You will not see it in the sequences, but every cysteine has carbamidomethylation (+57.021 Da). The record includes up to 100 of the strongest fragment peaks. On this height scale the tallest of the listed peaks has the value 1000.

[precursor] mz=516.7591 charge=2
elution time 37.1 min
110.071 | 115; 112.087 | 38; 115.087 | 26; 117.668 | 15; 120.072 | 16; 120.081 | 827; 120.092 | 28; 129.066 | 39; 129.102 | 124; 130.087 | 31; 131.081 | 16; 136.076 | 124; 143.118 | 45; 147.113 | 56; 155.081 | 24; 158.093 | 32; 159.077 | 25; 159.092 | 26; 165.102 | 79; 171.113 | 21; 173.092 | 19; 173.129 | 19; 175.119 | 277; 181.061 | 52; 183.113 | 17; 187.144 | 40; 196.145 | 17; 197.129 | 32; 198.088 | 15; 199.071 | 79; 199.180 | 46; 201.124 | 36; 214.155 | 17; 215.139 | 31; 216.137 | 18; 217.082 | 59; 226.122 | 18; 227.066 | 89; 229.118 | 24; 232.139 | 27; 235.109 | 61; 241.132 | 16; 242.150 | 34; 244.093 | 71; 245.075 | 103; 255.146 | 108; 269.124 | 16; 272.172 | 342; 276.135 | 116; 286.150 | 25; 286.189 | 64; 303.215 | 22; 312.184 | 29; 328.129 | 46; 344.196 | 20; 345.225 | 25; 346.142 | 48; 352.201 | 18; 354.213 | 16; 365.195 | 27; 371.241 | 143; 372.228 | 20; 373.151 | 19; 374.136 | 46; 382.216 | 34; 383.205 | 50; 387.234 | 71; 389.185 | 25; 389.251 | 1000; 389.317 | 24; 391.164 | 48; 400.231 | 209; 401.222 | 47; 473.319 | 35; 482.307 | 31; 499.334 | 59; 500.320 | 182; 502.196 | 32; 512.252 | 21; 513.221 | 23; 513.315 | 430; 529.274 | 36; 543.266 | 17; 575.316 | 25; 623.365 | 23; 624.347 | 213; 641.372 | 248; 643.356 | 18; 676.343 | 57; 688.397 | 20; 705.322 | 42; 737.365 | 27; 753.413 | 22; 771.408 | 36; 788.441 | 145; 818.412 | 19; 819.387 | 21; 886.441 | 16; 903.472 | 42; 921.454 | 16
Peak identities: 112.087 (Imm-R-NH3); 120.081 (Imm-F); 158.093 (y1-NH3); 175.119 (y1); 214.155 (int. QI-CO); 217.082 (a2); 227.066 (b2-H2O); 242.150 (int. QI); 245.075 (b2); 255.146 (y2-NH3); 272.172 (y2); 276.135 (int. FQ); 374.136 (b3-H2O); 383.205 (y3-NH3); 391.164 (int. DFQ); 400.231 (y3); 502.196 (b4-H2O); 513.315 (y4); 624.347 (y5-NH3); 641.372 (y5); 771.408 (y6-NH3); 788.441 (y6); 886.441 (y7-NH3); 903.472 (y7)
Proposed peptides:
* EDFQIQPR 99%
Modified residues: none; Molecular formula: C45H69N13O15; Mass error: +0.0 ppm; Protein: Roundabout homolog 4 (ROBO4, Q8WZ75); Observed mass: 1031.504 Da

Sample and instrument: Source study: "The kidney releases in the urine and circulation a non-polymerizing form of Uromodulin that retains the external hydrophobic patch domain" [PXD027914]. Sample source (organism): Homo sapiens. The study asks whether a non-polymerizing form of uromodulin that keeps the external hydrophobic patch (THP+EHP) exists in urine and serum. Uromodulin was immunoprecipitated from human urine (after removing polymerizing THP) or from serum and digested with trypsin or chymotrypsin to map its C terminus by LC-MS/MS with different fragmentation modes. The sample: material: urine; method: Orbitrap Exploris 480, FAIMS 3 compensation voltages, 180 min gradient. Enzyme used for proteolysis: trypsin. The peptide ions were fragmented by HCD.